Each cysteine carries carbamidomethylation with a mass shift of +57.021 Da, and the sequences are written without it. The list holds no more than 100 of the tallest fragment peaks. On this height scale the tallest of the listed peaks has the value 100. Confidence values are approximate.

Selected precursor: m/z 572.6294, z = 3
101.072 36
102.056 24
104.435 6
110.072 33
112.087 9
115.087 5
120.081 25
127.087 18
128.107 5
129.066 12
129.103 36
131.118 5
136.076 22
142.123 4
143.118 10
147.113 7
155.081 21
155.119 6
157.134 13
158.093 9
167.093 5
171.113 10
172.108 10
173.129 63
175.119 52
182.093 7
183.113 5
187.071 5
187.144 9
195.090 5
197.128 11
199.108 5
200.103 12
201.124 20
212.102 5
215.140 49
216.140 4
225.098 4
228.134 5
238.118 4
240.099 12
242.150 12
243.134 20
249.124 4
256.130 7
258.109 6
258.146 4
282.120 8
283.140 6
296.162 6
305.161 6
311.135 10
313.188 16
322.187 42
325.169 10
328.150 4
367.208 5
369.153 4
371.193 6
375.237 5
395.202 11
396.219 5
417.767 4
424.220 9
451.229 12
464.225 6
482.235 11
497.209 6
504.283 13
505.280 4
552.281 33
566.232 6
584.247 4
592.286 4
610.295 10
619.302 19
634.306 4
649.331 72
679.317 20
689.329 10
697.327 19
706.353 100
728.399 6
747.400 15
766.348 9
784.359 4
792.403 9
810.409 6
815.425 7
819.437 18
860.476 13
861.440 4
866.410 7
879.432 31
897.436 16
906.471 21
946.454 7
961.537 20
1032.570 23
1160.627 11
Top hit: LSGHSQSLSIGPTEFR
Reliability: 0.99
Molecular formula: C74H118N22O25 | Calculated mass: 1714.8638 Da | Bond coverage: 14 of 15 | Protein: Phosphate regulon transcriptional regulatory protein PhoB (phoB, A0ABR4RIX6) | Location: 146-161 | Organism: Bordetella bronchiseptica
Marked peaks: 101.07 = imm(Q), 102.06 = imm(E), 110.07 = imm(H), 112.09 = imm(R-NH3), 120.08 = imm(F), 127.09 = int. GP-CO, 143.12 = int. IG-CO, 155.08 = int. GP, 158.09 = y1-NH3, 167.09 = int. GH-CO, 171.11 = int. IG, 173.13 = a2, 175.12 = y1, 183.11 = b2-H2O, 195.09 = int. GH, 199.11 = int. PT, 201.12 = b2, 225.10 = int. HS, 238.12 = int. GPT-H2O, 256.13 = int. GPT, 258.15 = b3, 282.12 = int. SGH, 305.16 = y2-NH3, 322.19 = y2, 325.17 = y5²⁺, 328.15 = int. PTE, 367.21 = a4, 369.15 = int. SGHS, 395.20 = b4, 451.23 = y3, 464.23 = b5-H2O, 482.24 = b5, 552.28 = y4, 592.29 = b6-H2O, 610.30 = b6, 649.33 = y5, 679.32 = b7-H2O, 689.33 = y6-NH3, 697.33 = b7, 706.35 = y6, 792.40 = b8-H2O, 810.41 = b8, 819.44 = y7, 879.43 = b9-H2O, 897.44 = b9, 906.47 = y8

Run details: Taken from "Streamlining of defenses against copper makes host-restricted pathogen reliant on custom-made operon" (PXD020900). The sample originates from Bordetella bronchiseptica. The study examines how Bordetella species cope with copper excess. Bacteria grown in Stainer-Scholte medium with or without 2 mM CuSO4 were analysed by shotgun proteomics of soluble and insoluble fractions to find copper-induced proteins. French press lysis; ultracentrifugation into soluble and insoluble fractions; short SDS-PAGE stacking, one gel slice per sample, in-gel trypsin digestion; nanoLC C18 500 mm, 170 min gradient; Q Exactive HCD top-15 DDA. Recorded for this sample: material: cells; medium: Stainer-Scholte medium. The proteins underwent trypsin digestion. Tandem mass spectra were obtained on Q Exactive.